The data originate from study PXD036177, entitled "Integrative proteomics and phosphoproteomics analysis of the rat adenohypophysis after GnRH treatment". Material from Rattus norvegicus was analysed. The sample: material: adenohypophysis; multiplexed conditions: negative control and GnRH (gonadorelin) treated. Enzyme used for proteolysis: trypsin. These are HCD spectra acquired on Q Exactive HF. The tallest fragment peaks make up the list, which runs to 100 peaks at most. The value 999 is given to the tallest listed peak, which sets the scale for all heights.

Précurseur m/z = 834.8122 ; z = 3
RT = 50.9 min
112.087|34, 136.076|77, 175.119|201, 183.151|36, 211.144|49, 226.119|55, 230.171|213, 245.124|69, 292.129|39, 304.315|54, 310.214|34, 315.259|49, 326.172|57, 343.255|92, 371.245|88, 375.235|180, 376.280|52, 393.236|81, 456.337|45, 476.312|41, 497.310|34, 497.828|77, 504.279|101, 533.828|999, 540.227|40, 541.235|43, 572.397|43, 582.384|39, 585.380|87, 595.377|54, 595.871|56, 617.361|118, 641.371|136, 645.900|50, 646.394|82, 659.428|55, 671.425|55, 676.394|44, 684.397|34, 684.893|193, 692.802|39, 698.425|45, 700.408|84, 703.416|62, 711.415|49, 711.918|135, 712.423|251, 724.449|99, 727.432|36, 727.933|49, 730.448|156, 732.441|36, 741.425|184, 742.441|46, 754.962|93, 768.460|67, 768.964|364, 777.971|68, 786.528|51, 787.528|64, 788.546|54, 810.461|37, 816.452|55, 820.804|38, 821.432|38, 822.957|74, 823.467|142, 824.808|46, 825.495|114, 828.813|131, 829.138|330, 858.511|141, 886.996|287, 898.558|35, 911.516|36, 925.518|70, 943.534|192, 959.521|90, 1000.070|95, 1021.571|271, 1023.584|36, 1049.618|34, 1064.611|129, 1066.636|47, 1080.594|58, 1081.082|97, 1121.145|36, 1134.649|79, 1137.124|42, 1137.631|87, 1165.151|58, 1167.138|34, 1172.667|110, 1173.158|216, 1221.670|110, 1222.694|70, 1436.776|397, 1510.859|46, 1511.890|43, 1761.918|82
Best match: (tmt)-LLERPLDSQSIYQLIEISR [very strong, 99%]
PTMs: a TMT 6/10/11-plex tag on the N-terminus | Molecular formula: C109[13C]4H189N28[15N]O34 | Calculated mass: 2501.4056 Da | Precursor error: +3.7 ppm | Share of listed intensity explained: 62% | Bond coverage: 16 of 18 | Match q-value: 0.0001 | Species: Rattus norvegicus | Precursor neutral mass: 2501.415 Da
Peak annotations:
m/z 112.087: imm(R-NH3)
m/z 136.076: imm(Y)
m/z 175.119: y1
m/z 183.151: int PL-CO
m/z 211.144: int PL
m/z 230.171: intact tag
m/z 245.124: y2-NH3
m/z 292.129: int YQ
m/z 315.259: a1
m/z 326.172: int PLD
m/z 343.255: b1
m/z 371.245: b4(2+)
m/z 375.235: y3
m/z 456.337: b2
m/z 476.312: b6(2+)
m/z 504.279: y4
m/z 533.828: b7(2+)
m/z 585.380: b3
m/z 617.361: y5
m/z 641.371: b9(2+)
m/z 684.893: b10(2+)
m/z 712.423: y6-H2O
m/z 724.449: b4-NH3
m/z 730.448: y6
m/z 741.425: b11(2+)
m/z 822.957: b12(2+)
m/z 828.813: p-H2O(3+)
m/z 829.138: p-NH3(3+)
m/z 858.511: y7
m/z 886.996: b13(2+)
m/z 943.534: b14(2+)
m/z 959.521: y16(2+)
m/z 1000.070: b15(2+)
m/z 1021.571: y8
m/z 1049.618: b7-NH3
m/z 1064.611: b16(2+)
m/z 1066.636: b7
m/z 1080.594: y18(2+)
m/z 1121.145: b17(2+)
m/z 1134.649: y9
m/z 1221.670: y10
m/z 1436.776: y12
m/z 1761.918: y15